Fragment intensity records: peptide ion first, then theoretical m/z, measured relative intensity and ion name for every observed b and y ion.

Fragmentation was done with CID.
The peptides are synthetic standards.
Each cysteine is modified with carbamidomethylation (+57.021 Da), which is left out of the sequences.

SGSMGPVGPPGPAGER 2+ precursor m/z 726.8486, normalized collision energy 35
232.09 1 b3
304.16 1 y2
361.18 4 y3
363.13 1 b4
390.70 2 y8++
419.21 1 y9++
420.15 3 b5
432.22 1 y4
468.75 1 y10++
517.27 17 y11++
529.27 7 y5
545.79 32 y12++
586.29 4 y6
611.31 16 y13++
616.28 23 b7
673.30 17 b8
683.33 10 y15++
683.35 10 y7
770.35 2 b9
780.40 88 y8
837.42 100 y9
867.40 1 b10
924.42 4 b11
936.49 3 y10
1021.48 1 b12
1033.54 33 y11
1090.56 18 y12
1092.51 6 b13
1149.54 1 b14
1221.60 1 y13
1278.58 7 b15
1308.64 1 y14

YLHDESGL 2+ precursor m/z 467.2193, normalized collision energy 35
132.10 2 y1
189.12 29 y2
265.12 4 b4++
276.16 25 y3
277.15 9 b2
329.15 2 y6++
373.16 3 b6++
401.67 22 b7++
405.20 4 y4
414.21 40 b3
520.22 22 y5
529.24 10 b4
657.28 28 y6
658.28 81 b5
745.32 55 b6
770.37 6 y7
802.34 100 b7

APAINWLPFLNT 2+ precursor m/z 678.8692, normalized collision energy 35
234.11 5 y2
240.13 1 b3
347.19 3 y3
353.22 3 b4
467.26 5 b5
494.26 2 y4
591.31 100 y5
653.34 20 b6
704.40 14 y6
766.42 79 b7
863.48 1 b8
890.48 2 y7
1004.52 3 y8
1010.55 12 b9
1117.60 1 y9
1123.63 34 b10
1237.67 3 b11

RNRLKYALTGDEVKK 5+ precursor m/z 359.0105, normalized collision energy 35
125.43 1 y3+++
136.08 3 b2++
138.11 1 y2++
143.09 1 b3+++
147.11 13 y1
168.44 1 y4+++
187.64 44 y3++
206.79 1 y5+++
214.13 5 b3++
223.48 1 b5+++
252.16 10 y4++
259.48 7 y7+++
270.67 3 b4++
271.15 3 b2
275.21 12 y2
277.84 6 b6+++
297.17 4 y8+++
301.52 12 b7+++
309.68 3 y5++
320.85 2 y9+++
334.72 19 b5++
338.19 28 y6++
339.21 48 b8+++
372.89 4 b9+++
374.28 7 y3
375.20 7 y10+++
388.71 72 y7++
391.90 5 b10+++
416.25 16 b6++
427.25 5 b3
430.24 100 b11+++
445.25 23 y8++
451.77 24 b7++
455.60 2 y12+++
473.26 19 b12+++
480.77 8 y9++
503.32 6 y4
506.28 1 b13+++
507.63 2 y13+++
508.31 19 b8++
540.34 1 b4
545.65 1 y14+++
558.84 2 b9++
562.30 2 y10++
587.35 6 b10++
618.35 5 y5
626.35 1 y11++
644.86 10 b11++
668.43 1 b5
675.37 7 y6
682.89 1 y12++
709.38 3 b12++
760.94 1 y13++
776.41 2 y7
889.50 1 y8

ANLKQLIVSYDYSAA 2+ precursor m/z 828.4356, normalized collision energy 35
248.12 1 y3
299.17 1 b3
391.25 1 b7++
411.19 5 y4
427.27 1 b4
484.30 2 b9++
526.21 6 y5
555.32 4 b5
623.35 5 b11++
668.41 16 b6
679.35 3 y12++
689.28 13 y6
704.88 10 b12++
735.90 5 y13++
748.39 20 b13++
776.31 63 y7
781.49 53 b7
783.91 34 b14++
875.38 33 y8
880.56 100 b8
967.59 18 b9
988.46 11 y9
1101.55 2 y10
1130.66 17 b10
1229.60 3 y11
1245.68 11 b11
1357.70 2 y12
1408.75 6 b12
1470.78 1 y13
1495.78 1 b13
1566.82 1 b14

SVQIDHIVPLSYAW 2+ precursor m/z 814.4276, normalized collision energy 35
276.13 4 y2
315.17 1 b3
428.25 1 b4
439.20 3 y3
446.75 1 b8++
495.27 1 b9++
526.23 3 y4
543.28 1 b5
543.29 1 y9++
551.82 1 b10++
595.33 1 b11++
639.31 1 y5
657.35 1 y11++
676.86 8 b12++
680.34 1 b6
712.38 31 b13++
721.38 1 y12++
736.37 85 y6
770.91 1 y13++
793.42 3 b7
835.43 1 y7
892.49 100 b8
948.52 1 y8
989.54 1 b9
1085.58 1 y9
1102.63 10 b10
1189.66 9 b11
1200.60 1 y10
1313.69 1 y11
1352.72 9 b12
1423.76 5 b13
1441.75 1 y12

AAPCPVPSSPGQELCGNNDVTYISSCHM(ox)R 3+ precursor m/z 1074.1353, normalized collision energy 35
322.15 1 y2
400.16 2 b4
453.70 1 y7++
497.22 1 b5
535.23 1 y8++
585.76 1 y9++
596.29 10 b6
619.24 1 y4
635.29 2 y10++
693.34 1 b7
706.28 2 y5
749.82 1 y12++
780.37 1 b8
793.31 5 y6
806.85 1 y13++
867.40 3 b9
906.39 2 y7
971.91 1 y16++
1021.48 16 b11
1036.44 2 y17++
1100.46 1 y18++
1149.54 1 b12
1170.50 3 y9
1264.53 2 y22++
1269.57 1 y10
1278.58 1 b13
1313.06 100 y23++
1362.59 5 y24++
1391.66 1 b14
1411.12 94 y25++
1491.14 1 y26++
1498.64 1 y12
1523.64 1 b28++
1551.69 1 b15
1575.18 1 y28++
1669.71 1 y14
1829.74 1 y15
1836.80 1 b18
1951.83 1 b19

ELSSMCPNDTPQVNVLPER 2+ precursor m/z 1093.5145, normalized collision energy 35
330.17 1 b3
401.21 56 y3
417.20 1 b4
514.30 37 y4
526.30 1 y9++
548.24 2 b5
613.37 8 y5
634.34 1 y11++
691.36 3 y12++
708.27 9 b6
727.41 52 y6
739.88 7 y13++
805.32 1 b7
819.90 27 y14++
826.48 10 y7
885.42 6 y15++
919.36 4 b8
928.94 10 y16++
954.54 3 y8
972.45 17 y17++
1034.39 14 b9
1051.59 100 y9
1135.44 19 b10
1152.64 30 y10
1232.49 1 b11
1267.66 11 y11
1360.55 4 b12
1381.71 3 y12
1459.62 18 b13
1478.76 87 y13
1573.66 3 b14
1638.79 20 y14
1672.73 14 b15
1769.83 10 y15
1785.81 35 b16
1856.86 1 y16
1882.87 1 b17
1943.90 1 y17

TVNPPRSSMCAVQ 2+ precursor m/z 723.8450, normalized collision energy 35
246.14 4 y2
315.17 6 b3
317.18 2 y3
333.19 1 b6++
412.22 1 b4
420.22 1 b8++
477.21 5 y4
518.24 2 y9++
565.76 1 b10++
566.77 60 y10++
601.28 32 b11++
608.25 3 y5
623.79 100 y11++
650.81 95 b12++
665.37 4 b6
673.32 3 y12++
695.29 6 y6
752.40 2 b7
782.32 2 y7
839.44 2 b8
938.42 1 y8
970.48 9 b9
1035.47 3 y9
1130.51 6 b10
1132.52 28 y10
1201.55 15 b11
1246.57 7 y11
1300.61 42 b12

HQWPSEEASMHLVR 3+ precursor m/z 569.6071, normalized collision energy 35
175.12 3 y1
194.14 1 y3++
226.61 1 b3++
262.67 6 y4++
266.12 11 b2
274.19 4 y2
275.13 1 b4++
318.65 1 b5++
328.19 2 y5++
371.71 6 y6++
383.17 1 b6++
387.27 11 y3
407.22 13 y7++
447.69 5 b7++
452.20 10 b3
471.74 7 y8++
483.21 5 b8++
524.33 27 y4
526.73 7 b9++
536.27 3 y9++
549.26 4 b4
579.78 4 y10++
592.25 2 b10++
628.31 49 y11++
636.29 3 b5
655.37 12 y5
660.77 6 b11++
717.32 8 b12++
721.35 100 y12++
742.40 20 y6
765.33 9 b6
766.85 9 b13++
785.38 17 y13++
813.44 11 y7
894.37 11 b7
942.48 5 y8
965.41 4 b8
1052.44 3 b9
1071.53 2 y9
1158.56 2 y10
1183.48 2 b10
1255.61 4 y11

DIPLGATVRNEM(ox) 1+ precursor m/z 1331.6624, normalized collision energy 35
409.14 1 y3
496.28 1 b5
565.24 1 y4
567.31 1 b6
664.31 1 y5
668.36 1 b7
765.36 1 y6
767.43 1 b8
836.39 1 y7
893.41 1 y8
923.53 6 b9
1006.50 1 y9
1037.57 4 b10
1103.55 7 y10
1166.62 33 b11
1216.64 100 y11

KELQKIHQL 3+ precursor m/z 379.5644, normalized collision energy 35
132.10 9 y1
186.12 1 b3++
199.11 1 y3++
250.15 3 b4++
255.66 9 y4++
258.14 2 b2
260.16 21 y2
319.70 8 y5++
371.23 10 b3
383.73 1 y6++
397.22 14 y3
439.27 100 b7++
440.27 26 y7++
499.29 4 b4
503.30 41 b8++
504.80 88 y8++
510.30 21 y4
627.38 3 b5
638.40 6 y5
740.47 1 b6
766.46 1 y6
877.53 1 b7
879.54 1 y7

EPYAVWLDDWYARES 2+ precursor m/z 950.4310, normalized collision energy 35
390.17 1 b3
391.19 12 y3
461.20 2 b4
462.23 17 y4
521.22 1 y8++
560.27 9 b5
625.29 27 y5
670.80 2 y10++
720.33 2 y11++
746.35 10 b6
755.85 1 y12++
811.37 15 y6
833.39 22 b13++
837.38 4 y13++
859.43 12 b7
885.91 2 y14++
897.91 20 b14++
926.40 18 y7
974.46 2 b8
1041.43 47 y8
1089.49 4 b9
1154.51 48 y9
1275.57 5 b10
1340.59 100 y10
1438.63 5 b11
1439.66 17 y11
1509.67 3 b12
1510.70 7 y12
1665.77 2 b13
1673.76 1 y13

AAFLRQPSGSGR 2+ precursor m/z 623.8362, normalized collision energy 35
175.12 1 y1
232.14 4 y2
290.15 19 b3
319.17 1 y3
344.20 2 b6++
376.19 7 y4
403.23 11 b4
422.72 5 y8++
436.24 2 b8++
463.23 10 y5
479.26 21 y9++
508.27 9 b10++
536.78 7 b11++
552.80 13 y10++
559.34 72 b5
560.28 100 y6
588.32 13 y11++
687.39 25 b6
688.34 49 y7
784.45 9 b7
844.44 20 y8
871.48 12 b8
928.50 7 b9
957.52 2 y9
1015.53 9 b10
1072.55 19 b11
1104.59 1 y10
1175.63 1 y11